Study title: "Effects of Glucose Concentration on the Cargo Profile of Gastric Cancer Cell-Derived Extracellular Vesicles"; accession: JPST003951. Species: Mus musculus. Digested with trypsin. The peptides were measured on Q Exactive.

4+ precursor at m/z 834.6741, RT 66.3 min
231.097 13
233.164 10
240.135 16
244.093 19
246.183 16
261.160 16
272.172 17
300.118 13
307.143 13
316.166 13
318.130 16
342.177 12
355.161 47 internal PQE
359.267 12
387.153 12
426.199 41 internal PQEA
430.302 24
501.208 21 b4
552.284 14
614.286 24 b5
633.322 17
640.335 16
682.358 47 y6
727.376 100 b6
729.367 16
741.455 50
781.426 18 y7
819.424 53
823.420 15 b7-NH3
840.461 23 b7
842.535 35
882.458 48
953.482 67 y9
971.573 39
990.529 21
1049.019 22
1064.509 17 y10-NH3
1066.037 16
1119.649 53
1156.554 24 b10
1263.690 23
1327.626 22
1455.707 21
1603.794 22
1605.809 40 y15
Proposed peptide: NRDDLLLNSDIFWKPQEAVQGDVGSFMIK
Chance of being right: 0.90
PTMs: none; Elemental formula: C149H231N39O46S; Explained intensity: 41%; Protein match: 2-hydroxyacyl-CoA lyase 2 (Ilvbl, Q8BU33); Position in protein: 376-404; Organism: Mus musculus